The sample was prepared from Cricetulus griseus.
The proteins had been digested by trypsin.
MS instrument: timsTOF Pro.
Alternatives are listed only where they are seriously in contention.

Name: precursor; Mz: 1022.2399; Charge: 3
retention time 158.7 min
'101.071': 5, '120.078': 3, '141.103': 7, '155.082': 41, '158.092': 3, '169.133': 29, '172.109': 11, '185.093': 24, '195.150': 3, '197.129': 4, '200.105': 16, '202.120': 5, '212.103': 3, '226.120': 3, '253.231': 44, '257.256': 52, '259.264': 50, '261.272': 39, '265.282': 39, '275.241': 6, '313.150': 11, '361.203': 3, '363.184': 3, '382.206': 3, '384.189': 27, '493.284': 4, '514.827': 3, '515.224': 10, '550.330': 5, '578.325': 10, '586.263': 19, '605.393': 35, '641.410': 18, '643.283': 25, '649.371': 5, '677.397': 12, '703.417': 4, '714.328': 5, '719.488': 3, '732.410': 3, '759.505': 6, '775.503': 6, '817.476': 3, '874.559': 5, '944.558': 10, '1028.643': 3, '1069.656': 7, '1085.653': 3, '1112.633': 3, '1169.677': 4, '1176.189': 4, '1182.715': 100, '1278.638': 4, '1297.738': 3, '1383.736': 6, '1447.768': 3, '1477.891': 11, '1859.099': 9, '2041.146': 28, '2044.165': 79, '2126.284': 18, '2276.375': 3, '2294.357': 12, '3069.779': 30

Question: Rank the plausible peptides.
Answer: (ac)-AAQAMAGAGPAPGLPVAGGPVVPGPGVGLPGK(tmtpro) 0.99

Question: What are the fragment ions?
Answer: {"immonium Q": 101.071, "b2": 185.093, "internal-GGP": 212.103, "internal-AGP": 226.120, "b3": 313.150, "internal-PVAGG": 382.206, "b4": 384.189, "y8 2+": 514.827, "b5": 515.224, "b6": 586.263, "y3": 605.393, "b7": 643.283, "b8": 714.328, "y5": 775.503, "y6": 874.559, "y8": 1028.643, "y9": 1085.653, "y24 2+": 1176.189, "y10": 1182.715, "y13": 1477.891, "y18": 1859.099, "y21": 2126.284, "y23": 2294.357}

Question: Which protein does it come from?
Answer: RNA-binding protein 42 (A0A8C2MHS8), residues 1 to 32 (other genes whose proteins hold it: 1).

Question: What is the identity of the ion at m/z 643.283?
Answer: m/z 643.283 is b7: the first 7 residues (AAQAMAG), charge 1+.

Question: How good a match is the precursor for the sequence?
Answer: The theoretical m/z is 1022.2361, which gives an error of +3.7 ppm.

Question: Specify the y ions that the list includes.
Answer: y3, y5, y6, y8, y9, y10, y13, y18, y21, y23 and y24.